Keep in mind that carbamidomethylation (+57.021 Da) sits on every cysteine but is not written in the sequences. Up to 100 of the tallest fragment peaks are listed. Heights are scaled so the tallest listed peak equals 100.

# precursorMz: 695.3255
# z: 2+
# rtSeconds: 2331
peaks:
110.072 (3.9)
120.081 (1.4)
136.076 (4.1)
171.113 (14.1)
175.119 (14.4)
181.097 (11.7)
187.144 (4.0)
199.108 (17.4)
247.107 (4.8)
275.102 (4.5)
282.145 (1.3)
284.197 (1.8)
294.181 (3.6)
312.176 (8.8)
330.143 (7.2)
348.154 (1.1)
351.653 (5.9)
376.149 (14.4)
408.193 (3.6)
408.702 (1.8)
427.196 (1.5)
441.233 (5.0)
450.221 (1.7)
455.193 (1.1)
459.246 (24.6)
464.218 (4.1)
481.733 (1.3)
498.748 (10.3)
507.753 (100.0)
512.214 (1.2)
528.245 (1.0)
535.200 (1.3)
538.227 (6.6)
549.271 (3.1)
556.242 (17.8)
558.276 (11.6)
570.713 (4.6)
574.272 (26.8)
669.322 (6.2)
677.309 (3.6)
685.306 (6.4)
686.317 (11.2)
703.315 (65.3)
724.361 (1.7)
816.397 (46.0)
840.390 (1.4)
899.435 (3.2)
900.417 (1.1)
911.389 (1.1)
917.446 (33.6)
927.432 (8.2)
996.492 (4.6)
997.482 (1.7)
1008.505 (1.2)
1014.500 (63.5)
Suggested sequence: [Gln->pyro-Glu]-QYTPTIEDFHR, confident
Mods: cyclisation to pyroglutamate on the N-terminus; Chemical formula: C63H88N16O20; Mass error: +0.3 ppm; Bonds covered: 9 of 10; From protein: GTP-binding protein Rhes (RASD2, Q96D21); Residues: 47-57
Matched peaks: y8++ 507.753; y5 703.315; y8 1014.500; y6 816.397; y7 917.446; y4 574.272; y3 459.246; b5-H2O 556.242; int. TP 199.108; y1 175.119; b3 376.149; int. TP-CO 171.113; int. TP-H2O 181.097; y9++ 558.276; p-H2O++ 686.317; y8-H2O++ 498.748; y2 312.176; y5-H2O 685.306; b6-H2O 669.322; y3-H2O 441.233; a2 247.107; y8-H2O 996.492; b2 275.102; Imm-Y 136.076; Imm-H 110.072; y7-H2O 899.435; y9-H2O++ 549.271; y6++ 408.702; y7-H2O++ 450.221; Imm-F 120.081; b4-H2O 455.193; y7-NH3 900.417; a3 348.154

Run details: Source species: Homo sapiens. Fragmentation type: HCD.